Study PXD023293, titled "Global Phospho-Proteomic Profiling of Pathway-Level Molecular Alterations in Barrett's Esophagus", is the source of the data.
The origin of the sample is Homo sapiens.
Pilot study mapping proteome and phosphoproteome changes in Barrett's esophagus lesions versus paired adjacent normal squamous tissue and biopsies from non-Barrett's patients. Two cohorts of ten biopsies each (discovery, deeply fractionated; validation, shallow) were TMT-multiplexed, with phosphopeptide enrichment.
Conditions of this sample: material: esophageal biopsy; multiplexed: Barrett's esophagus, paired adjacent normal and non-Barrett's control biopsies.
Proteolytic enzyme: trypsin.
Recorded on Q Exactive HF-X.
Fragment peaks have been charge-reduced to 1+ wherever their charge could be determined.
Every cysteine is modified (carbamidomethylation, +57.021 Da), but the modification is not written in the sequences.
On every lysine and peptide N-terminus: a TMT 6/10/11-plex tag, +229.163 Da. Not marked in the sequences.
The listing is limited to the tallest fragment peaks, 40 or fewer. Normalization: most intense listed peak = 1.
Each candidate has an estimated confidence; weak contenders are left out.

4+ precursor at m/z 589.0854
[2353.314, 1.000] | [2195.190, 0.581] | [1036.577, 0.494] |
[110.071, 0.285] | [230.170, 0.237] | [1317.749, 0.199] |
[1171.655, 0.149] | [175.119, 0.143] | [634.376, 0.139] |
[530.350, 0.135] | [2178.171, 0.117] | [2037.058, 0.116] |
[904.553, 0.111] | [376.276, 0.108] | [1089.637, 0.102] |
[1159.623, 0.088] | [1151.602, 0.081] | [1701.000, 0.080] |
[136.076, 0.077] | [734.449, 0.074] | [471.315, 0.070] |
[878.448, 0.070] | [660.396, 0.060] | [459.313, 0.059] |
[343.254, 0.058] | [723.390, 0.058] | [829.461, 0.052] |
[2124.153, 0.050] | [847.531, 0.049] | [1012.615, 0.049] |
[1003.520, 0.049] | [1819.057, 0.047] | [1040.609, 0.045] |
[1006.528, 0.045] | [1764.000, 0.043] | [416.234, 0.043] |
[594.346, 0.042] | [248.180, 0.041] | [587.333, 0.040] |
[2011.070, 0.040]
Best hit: LMEKEIN(deam)GSKVTCR
Chance of being right: 0.85
Modifications: deamidation on N7
Formula: C92[13C]12H180N23[15N]3O30S2
Calculated monoisotopic mass: 2352.3114 Da
Error: +0.5 ppm
Backbone bonds with an ion: 6 of 13
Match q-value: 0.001
Source protein: Atlastin-3 (ATL3, Q6DD88)
Protein's organism: Homo sapiens
Neutral mass: 2352.312 Da
Order not shown by the fragments: M2-E5, G8-K10, V11-C13
What each peak is: [(175.119, "y1"), (230.170, "tag ion"), (343.254, "b1"), (1036.577, "y7"), (1089.637, "b5"), (1151.602, "y8"), (1317.749, "b7"), (1819.057, "b10"), (2011.070, "y13"), (2353.314, "prec")]